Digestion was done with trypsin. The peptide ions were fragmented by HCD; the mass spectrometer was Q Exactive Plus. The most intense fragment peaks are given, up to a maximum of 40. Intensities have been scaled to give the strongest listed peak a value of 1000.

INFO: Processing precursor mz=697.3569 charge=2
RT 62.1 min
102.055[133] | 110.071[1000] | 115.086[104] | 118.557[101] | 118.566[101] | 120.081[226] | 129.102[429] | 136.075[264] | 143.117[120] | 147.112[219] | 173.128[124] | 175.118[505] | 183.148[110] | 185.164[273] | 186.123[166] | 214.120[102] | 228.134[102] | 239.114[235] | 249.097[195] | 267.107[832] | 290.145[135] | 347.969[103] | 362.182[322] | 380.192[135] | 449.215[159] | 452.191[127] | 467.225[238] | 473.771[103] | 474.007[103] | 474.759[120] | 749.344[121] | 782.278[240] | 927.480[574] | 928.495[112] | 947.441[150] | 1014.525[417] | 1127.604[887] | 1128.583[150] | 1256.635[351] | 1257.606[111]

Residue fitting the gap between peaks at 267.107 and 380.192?
Observed difference: 113.085. Matching residue: leucine or isoleucine (L/I). Residue mass: 113.084.

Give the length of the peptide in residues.
Number of residues: 12.

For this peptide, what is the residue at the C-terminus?
R, arginine.

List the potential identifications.
  HELSPNALLEDR, probability 99%

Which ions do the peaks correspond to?
* 102.055 = E immonium
* 110.071 = H immonium
* 175.118 = y(1)
* 239.114 = a(2)
* 249.097 = b(2)-H2O
* 267.107 = b(2)
* 290.145 = y(2)
* 362.182 = b(3)-H2O
* 380.192 = b(3)
* 449.215 = b(4)-H2O
* 467.225 = b(4)
* 749.344 = b(7)
* 927.480 = y(8)
* 1014.525 = y(9)
* 1127.604 = y(10)
* 1256.635 = y(11)

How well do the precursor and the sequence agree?
Referenced to the computed m/z of 697.3571, the error is -0.4 ppm.

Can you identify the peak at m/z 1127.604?
The m/z 1127.604 peak is y(10), meaning the last 10 residues (LSPNALLEDR), charge 1+.

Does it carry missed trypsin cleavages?
There are none.

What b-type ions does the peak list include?
b2, b3, b4 and b7.